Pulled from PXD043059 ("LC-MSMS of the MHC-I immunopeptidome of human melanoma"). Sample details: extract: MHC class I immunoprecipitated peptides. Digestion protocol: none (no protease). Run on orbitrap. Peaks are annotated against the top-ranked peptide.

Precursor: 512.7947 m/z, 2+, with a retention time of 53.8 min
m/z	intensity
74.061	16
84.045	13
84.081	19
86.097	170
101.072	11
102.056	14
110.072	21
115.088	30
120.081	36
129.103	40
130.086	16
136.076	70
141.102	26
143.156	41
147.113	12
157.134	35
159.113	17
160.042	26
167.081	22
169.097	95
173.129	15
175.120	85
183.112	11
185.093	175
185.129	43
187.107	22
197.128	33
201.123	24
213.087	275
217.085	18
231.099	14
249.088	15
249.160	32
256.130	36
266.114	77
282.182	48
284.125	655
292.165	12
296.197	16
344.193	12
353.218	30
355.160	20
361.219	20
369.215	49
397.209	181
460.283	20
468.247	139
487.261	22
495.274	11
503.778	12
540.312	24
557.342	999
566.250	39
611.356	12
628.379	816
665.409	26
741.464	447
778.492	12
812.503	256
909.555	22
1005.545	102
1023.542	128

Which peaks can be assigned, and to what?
[(86.097, "L/I immonium"), (141.102, "int PA-CO"), (157.134, "int AL-CO"), (159.113, "int VS-CO"), (169.097, "int PA"), (175.120, "y1"), (185.093, "a2"), (185.129, "int AL"), (187.107, "int VS"), (197.128, "int PV"), (213.087, "b2"), (256.130, "a3"), (266.114, "b3-H2O"), (282.182, "int PAL"), (284.125, "b3"), (296.197, "int PVV"), (344.193, "y3-NH3"), (353.218, "int PALA"), (361.219, "y3"), (369.215, "a4"), (397.209, "b4"), (468.247, "b5"), (540.312, "y5-NH3"), (557.342, "y5"), (611.356, "y6-NH3"), (628.379, "y6"), (741.464, "y7"), (812.503, "y8"), (909.555, "y9")]

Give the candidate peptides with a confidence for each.
DPALAPVVSR
Reliability: almost certain

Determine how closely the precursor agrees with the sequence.
Compared with the calculated m/z (512.7929), the error amounts to +3.5 ppm.

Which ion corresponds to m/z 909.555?
Peak m/z 909.555 -> y9: the last 9 residues (PALAPVVSR), charge 1+.

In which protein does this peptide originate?
AH receptor-interacting protein (AIP, O00170), residues 295 to 304.

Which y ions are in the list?
y1, y3, y5, y6, y7, y8 and y9.